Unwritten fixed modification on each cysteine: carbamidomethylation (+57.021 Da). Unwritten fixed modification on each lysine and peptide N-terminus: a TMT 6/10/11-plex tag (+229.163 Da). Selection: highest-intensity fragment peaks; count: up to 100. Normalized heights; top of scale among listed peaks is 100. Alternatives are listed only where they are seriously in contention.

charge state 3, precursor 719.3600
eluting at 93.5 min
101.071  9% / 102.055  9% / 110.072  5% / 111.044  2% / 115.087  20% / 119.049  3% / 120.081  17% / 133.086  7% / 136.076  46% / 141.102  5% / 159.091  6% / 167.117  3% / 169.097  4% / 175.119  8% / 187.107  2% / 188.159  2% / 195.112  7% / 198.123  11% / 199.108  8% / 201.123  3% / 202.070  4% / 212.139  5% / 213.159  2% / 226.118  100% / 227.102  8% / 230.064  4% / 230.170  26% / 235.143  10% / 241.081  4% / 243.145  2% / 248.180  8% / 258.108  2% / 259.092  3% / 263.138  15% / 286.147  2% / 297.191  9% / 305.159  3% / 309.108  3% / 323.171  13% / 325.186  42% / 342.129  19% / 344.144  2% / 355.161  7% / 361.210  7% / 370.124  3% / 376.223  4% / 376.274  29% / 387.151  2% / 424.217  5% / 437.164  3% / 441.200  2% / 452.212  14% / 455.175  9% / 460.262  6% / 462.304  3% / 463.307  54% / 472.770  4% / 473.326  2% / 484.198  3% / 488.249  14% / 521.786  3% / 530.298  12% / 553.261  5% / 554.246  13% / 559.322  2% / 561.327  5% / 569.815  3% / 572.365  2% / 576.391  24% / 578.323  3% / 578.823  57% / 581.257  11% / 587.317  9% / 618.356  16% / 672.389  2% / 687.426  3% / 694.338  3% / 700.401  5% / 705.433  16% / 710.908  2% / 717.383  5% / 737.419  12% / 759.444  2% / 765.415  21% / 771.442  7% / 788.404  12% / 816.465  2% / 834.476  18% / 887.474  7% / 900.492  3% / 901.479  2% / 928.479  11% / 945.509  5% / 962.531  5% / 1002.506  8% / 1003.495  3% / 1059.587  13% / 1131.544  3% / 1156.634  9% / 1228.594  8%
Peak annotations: 101.07: imm Q, 102.06: imm E, 120.08: imm F, 136.08: imm Y, 159.09: imm W, 175.12: y1, 230.17: cleaved tag, 286.15: y2-NH3, 361.21: b1, 561.33: b3, 737.42: a5, 765.42: b5, 788.40: y6, 887.47: y7, 928.48: b6, 1002.51: y8, 1131.54: y9, 1228.59: y10
First choice: MVTGFYPEDVAVEWQR, 0.95
Modifications: only the fixed ones
Formula: C96[13C]4H147N22[15N]O28S
Bonds covered: 9 of 15
Neutral mass: 2155.058 Da
Termini: one end was not made by the enzyme
Order not fixed by the main ion series: V2-T3, G4-F5, A11-Q15

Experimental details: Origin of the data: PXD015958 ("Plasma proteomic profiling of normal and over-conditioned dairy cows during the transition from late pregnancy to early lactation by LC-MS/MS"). The biological source of the sample is Bos taurus. Sample details: strain: Holstein; material: blood plasma. Digest: trypsin. What were the spectra measured on? Q Exactive Plus.